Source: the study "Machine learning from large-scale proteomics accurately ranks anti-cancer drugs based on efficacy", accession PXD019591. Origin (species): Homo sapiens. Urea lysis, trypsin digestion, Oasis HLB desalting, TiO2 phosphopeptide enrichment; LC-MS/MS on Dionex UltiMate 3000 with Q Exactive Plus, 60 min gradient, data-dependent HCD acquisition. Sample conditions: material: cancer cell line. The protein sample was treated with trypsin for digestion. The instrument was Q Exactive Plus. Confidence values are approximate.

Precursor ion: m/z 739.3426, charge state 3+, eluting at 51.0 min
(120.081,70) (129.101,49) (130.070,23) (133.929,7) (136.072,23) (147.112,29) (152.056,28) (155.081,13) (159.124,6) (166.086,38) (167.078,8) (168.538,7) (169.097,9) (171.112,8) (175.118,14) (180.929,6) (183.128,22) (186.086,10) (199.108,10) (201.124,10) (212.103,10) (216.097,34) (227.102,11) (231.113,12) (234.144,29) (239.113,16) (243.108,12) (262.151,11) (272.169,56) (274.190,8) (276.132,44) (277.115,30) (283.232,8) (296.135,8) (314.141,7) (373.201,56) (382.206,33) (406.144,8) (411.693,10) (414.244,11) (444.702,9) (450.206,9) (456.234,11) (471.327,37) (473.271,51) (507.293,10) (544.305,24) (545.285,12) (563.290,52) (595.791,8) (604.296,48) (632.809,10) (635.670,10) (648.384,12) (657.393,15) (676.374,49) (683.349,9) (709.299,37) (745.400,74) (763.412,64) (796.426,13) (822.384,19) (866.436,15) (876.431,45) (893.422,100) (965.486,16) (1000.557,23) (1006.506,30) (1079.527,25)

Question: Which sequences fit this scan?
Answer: HTGPGLLSMANQGQNTNNSQF
Confidence: 0.99
Close rivals: none in contention

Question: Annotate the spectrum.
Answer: [(120.081, "imm F"), (155.081, "internal-GP"), (166.086, "y1"), (171.112, "internal-GL"), (186.086, "internal-AN"), (201.124, "internal-LS"), (212.103, "internal-GPG"), (216.097, "internal-NT"), (239.113, "b2"), (243.108, "internal-NQ"), (276.132, "y2-18"), (277.115, "y2-17"), (296.135, "b3"), (373.201, "b8-18(2+)"), (382.206, "b8(2+)"), (450.206, "b5"), (545.285, "b6-18"), (563.290, "b6"), (595.791, "b12-17(2+)"), (604.296, "b12(2+)"), (632.809, "b13(2+)"), (648.384, "a7"), (676.374, "b7"), (745.400, "b8-18"), (763.412, "b8"), (876.431, "b9-18"), (965.486, "b10"), (1079.527, "b11")]

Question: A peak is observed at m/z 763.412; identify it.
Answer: Ion b8 is the peak at m/z 763.412: the first 8 residues (HTGPGLLS), charge 1+.

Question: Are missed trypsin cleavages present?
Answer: It has none.